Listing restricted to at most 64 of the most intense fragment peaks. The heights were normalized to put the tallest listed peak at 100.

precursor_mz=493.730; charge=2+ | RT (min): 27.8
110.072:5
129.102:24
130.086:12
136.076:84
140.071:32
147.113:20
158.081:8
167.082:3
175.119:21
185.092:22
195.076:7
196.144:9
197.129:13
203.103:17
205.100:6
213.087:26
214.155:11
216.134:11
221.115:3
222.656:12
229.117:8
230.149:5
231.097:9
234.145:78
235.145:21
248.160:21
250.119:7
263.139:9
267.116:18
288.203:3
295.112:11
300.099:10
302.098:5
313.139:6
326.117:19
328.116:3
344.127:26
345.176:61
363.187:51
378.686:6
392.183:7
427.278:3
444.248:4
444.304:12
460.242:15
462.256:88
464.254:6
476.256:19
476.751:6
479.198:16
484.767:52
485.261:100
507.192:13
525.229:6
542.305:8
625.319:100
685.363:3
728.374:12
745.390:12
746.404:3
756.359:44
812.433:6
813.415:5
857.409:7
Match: ETMYVESK - firm
Molecular formula: C42H67N9O16S | Intensity explained: 59% | Cleavages seen: 7 of 7 | Protein match: Actin-related protein 2/3 complex subunit 2 (ARPC2, O15144) | Position in protein: 150-157 | Organism: Homo sapiens | Precursor neutral mass: 985.445 Da | Residues whose order the peaks leave open: none
Assignments: [(147.113, "y1"), (234.145, "y2"), (363.187, "y3"), (462.256, "y4"), (625.319, "y5"), (756.359, "y6"), (378.686, "y6²⁺"), (857.409, "y7"), (231.097, "b2"), (129.102, "y1-H2O"), (130.086, "y1-NH3"), (216.134, "y2-H2O"), (345.176, "y3-H2O"), (444.248, "y4-H2O"), (213.087, "b2-H2O"), (344.127, "b3-H2O"), (507.192, "b4-H2O"), (203.103, "a2"), (229.117, "internal VE"), (235.145, "internal YV-CO"), (263.139, "internal YV"), (267.116, "internal MY-CO"), (295.112, "internal MY"), (392.183, "internal YVE"), (136.076, "Imm-Y")]

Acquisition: Sample origin: Homo sapiens. Fragmentation was done with HCD.